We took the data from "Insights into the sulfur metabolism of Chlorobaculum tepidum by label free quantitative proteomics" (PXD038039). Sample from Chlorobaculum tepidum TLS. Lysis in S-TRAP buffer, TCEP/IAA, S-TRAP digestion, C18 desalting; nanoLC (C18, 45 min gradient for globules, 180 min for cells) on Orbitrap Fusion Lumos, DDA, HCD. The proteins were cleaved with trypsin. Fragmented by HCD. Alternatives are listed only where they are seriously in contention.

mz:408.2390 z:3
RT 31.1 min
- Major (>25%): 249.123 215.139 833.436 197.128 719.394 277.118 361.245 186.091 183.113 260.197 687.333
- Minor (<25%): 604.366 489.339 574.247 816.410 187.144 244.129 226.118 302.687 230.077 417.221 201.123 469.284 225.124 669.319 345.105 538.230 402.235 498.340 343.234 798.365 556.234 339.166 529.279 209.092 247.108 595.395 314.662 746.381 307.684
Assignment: ERGERPPLLR
Estimated confidence: probable
Other candidates: nothing close
Modifications: none | Monoisotopic mass: 1221.6942 Da | Error: +0.8 ppm | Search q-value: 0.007 | Protein's organism: Chlorobaculum tepidum | Residues whose order the peaks leave open: E1-R2, G3-R5, P7-R10
Fragment annotation:
b5(2+): 314.66
prec-H2O(3+): 402.24
y8(2+): 469.28
y4: 498.34
y5: 595.40
Looks chimeric with: FELNDDKTIK [z=3] - y2 260.20, b2 277.12, y3 361.25, y4 489.34, y5 604.37, y6 719.39, y7 833.44